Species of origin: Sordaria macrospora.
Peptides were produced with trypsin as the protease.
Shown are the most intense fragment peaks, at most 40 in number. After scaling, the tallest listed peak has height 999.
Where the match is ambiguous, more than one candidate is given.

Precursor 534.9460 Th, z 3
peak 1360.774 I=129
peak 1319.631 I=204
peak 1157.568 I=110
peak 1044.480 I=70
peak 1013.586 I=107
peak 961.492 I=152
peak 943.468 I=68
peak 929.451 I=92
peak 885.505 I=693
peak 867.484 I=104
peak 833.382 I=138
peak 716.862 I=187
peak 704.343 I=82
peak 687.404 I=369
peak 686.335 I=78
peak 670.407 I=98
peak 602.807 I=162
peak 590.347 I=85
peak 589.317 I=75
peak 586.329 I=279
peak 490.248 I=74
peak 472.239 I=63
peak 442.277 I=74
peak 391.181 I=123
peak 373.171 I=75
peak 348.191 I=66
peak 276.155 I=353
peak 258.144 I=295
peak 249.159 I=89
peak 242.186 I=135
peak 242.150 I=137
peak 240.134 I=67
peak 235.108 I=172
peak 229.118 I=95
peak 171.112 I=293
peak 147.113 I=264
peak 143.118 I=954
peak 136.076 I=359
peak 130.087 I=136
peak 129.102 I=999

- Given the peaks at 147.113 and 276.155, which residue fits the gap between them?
  A difference of 129.042 is observed; it matches glutamate (E), residue mass 129.043.

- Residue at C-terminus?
  Lysine, i.e. K.

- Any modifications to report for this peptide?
  No, none to report.

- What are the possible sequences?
  #1 GLLDSGVKEDVVDEK - 99%

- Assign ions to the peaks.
  129.102 (y1-H2O); 130.087 (y1-NH3); 143.118 (a2); 147.113 (y1); 171.112 (b2); 229.118 (internal-LD); 258.144 (y2-H2O); 276.155 (y2); 373.171 (y3-H2O); 391.181 (y3); 472.239 (y4-H2O); 490.248 (y4); 589.317 (y5); 602.807 (y11(2+)); 686.335 (y6-H2O); 704.343 (y6); 716.862 (y13(2+)); 833.382 (y7); 943.468 (y8-H2O); 961.492 (y8); 1319.631 (y12)
Probably co-isolated: AGLYALKPTPGTVSVK [z=3] - 242.150 (b3); 590.347 (y6); 687.404 (y7); 885.505 (y9); 1360.774 (y13)